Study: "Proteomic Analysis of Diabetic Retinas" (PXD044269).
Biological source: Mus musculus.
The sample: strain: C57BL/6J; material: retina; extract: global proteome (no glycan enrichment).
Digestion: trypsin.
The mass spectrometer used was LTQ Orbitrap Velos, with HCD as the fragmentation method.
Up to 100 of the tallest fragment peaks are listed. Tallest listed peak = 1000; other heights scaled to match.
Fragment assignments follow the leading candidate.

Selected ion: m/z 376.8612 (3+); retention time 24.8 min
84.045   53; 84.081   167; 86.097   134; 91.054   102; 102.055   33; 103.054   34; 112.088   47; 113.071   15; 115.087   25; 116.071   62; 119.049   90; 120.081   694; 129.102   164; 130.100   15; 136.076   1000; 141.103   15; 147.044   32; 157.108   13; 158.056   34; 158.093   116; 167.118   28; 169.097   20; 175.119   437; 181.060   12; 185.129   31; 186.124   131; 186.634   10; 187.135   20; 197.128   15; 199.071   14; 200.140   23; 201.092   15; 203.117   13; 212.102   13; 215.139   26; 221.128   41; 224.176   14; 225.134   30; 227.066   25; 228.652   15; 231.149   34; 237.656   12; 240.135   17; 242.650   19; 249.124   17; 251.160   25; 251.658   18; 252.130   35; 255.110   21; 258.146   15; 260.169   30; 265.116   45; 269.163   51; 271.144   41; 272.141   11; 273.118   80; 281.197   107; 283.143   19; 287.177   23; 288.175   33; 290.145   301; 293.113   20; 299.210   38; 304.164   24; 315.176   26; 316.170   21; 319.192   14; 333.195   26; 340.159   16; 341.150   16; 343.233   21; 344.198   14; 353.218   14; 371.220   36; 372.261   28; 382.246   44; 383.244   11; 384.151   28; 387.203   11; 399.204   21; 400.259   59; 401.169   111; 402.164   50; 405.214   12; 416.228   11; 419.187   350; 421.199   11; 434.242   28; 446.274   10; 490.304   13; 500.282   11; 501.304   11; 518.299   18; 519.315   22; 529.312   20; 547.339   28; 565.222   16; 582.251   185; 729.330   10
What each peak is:
84.05  imm E-18
84.08  imm K-17
86.10  imm L/I
102.06  imm E
112.09  imm R-17
120.08  imm F
136.08  imm Y
141.10  b3-18(2+)
157.11  y1-18
158.09  y1-17
169.10  b2-17
175.12  y1
186.12  b2
197.13  int(IT-18)
201.09  y3-18(2+)
215.14  int(IT)
221.13  int(TF-28)
249.12  int(TF)
265.12  int(YE-28)
273.12  y2-17
281.20  b3-18
290.15  y2
293.11  int(YE)
299.21  b3
343.23  int(KIT)
372.26  a4
382.25  b4-18
400.26  b4
402.16  y3-17
419.19  y3
490.30  int(KITF)
529.31  b5-18
565.22  y4-17
582.25  y4
729.33  y5
Candidate peptides:
  GKITFYEDR: confident
Mods: none
Monoisotopic mass: 1127.5611 Da
Error: +0.6 ppm
Bonds covered: 7 of 8
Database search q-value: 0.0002
Measured neutral mass: 1127.562 Da